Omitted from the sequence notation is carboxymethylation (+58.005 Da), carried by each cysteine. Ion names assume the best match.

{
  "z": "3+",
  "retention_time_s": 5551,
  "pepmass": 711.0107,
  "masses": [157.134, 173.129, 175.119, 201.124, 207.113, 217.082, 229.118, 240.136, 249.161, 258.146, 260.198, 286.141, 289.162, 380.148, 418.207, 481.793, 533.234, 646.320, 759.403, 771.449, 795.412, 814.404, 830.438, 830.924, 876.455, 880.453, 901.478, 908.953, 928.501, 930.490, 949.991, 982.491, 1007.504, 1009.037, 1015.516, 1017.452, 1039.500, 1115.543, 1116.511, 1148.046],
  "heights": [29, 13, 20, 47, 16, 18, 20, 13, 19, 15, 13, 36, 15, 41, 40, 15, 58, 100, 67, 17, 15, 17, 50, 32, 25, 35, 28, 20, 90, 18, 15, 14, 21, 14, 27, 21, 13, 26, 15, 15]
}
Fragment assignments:
y(1)	175.12
a(2)	201.12
internal SE	217.08
b(2)	229.12
a(3)	258.15
b(3)	286.14
y(3)	289.16
y(4)	418.21
y(5)	533.23
y(6)	646.32
y(7)	759.40
y(8)	830.44
y(9)	901.48
y(10)	1015.52
b(10)	1017.45
b(11)	1116.51
Best hit: DLGLSESGEEVNAAILDEGGR
ID confidence: firm, 99%
PTMs: none
Elemental formula: C87H143N25O37
Bond coverage: 12 of 20
Neutral mass: 2130.010 Da

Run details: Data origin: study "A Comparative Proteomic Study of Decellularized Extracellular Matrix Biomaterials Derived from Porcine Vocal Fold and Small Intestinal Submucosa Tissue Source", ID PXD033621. The sample was taken from Sus scrofa. Sample conditions: material: vocal fold; treatment: decellularized. Digestion of the proteins employed trypsin. Instrument = Orbitrap Fusion.